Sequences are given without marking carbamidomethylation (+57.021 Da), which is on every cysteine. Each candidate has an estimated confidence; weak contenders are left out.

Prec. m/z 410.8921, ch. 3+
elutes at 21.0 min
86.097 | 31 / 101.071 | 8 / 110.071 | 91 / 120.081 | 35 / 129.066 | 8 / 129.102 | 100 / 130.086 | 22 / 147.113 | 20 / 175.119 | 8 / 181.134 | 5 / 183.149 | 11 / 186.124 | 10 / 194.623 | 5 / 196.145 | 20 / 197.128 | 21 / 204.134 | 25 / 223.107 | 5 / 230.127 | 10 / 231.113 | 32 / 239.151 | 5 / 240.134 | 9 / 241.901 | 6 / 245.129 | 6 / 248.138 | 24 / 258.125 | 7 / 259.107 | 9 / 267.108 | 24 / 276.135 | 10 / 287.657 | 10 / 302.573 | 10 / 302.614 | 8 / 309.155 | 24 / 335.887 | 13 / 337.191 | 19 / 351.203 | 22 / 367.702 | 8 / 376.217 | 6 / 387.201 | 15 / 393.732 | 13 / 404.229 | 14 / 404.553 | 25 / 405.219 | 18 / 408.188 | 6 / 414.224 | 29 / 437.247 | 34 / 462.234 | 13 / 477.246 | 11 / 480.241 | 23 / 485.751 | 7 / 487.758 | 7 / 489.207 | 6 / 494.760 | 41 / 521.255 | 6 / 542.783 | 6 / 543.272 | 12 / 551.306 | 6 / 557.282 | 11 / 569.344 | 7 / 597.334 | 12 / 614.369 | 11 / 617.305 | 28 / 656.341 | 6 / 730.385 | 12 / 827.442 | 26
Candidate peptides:
* KQFPLHEFGK [0.99]
Mods: none
Elemental formula: C59H87N15O14
Theoretical neutral mass: 1229.6557 Da
Error: -1.0 ppm
Matched intensity: 66%
Bond coverage: 8 of 9
Neutral mass: 1229.654 Da
Residues the ladder does not order: K1-Q2
Matched peaks:
86.097 | 31 Imm-L/I / 101.071 | 8 Imm-Q / 110.071 | 91 Imm-H / 120.081 | 35 b2-H2O++ / 129.066 | 8 unknown / 129.102 | 100 y1-H2O / 130.086 | 22 y1-NH3 / 147.113 | 20 y1 / 175.119 | 8 unknown / 181.134 | 5 unknown / 183.149 | 11 unknown / 186.124 | 10 y2-H2O / 194.623 | 5 unknown / 196.145 | 20 unknown / 197.128 | 21 unknown / 204.134 | 25 y2 / 223.107 | 5 unknown / 230.127 | 10 unknown / 231.113 | 32 unknown / 239.151 | 5 b2-H2O / 240.134 | 9 b2-NH3 / 241.901 | 6 unknown / 245.129 | 6 int. FP / 248.138 | 24 int. QF-CO / 258.125 | 7 unknown / 259.107 | 9 unknown / 267.108 | 24 int. HE / 276.135 | 10 int. QF / 287.657 | 10 unknown / 302.573 | 10 unknown / 302.614 | 8 unknown / 309.155 | 24 y5++ / 335.887 | 13 unknown / 337.191 | 19 unknown / 351.203 | 22 y3 / 367.702 | 8 b6-NH3++ / 376.217 | 6 b6++ / 387.201 | 15 b3-NH3 / 393.732 | 13 unknown / 404.229 | 14 b3 / 404.553 | 25 unknown / 405.219 | 18 p-NH3+++ / 408.188 | 6 unknown / 414.224 | 29 y7++ / 437.247 | 34 unknown / 462.234 | 13 y4-H2O / 477.246 | 11 int. PLHE / 480.241 | 23 y4 / 485.751 | 7 unknown / 487.758 | 7 y8++ / 489.207 | 6 unknown / 494.760 | 41 unknown / 521.255 | 6 unknown / 542.783 | 6 b9++ / 543.272 | 12 y9-NH3++ / 551.306 | 6 unknown / 557.282 | 11 unknown / 569.344 | 7 unknown / 597.334 | 12 b5-NH3 / 614.369 | 11 b5 / 617.305 | 28 y5 / 656.341 | 6 unknown / 730.385 | 12 y6 / 827.442 | 26 y7

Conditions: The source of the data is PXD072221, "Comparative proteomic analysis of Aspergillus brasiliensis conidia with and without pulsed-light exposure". Species of origin: Aspergillus brasiliensis CBS 101740. Digest: trypsin. The peptides were measured on Q Exactive HF.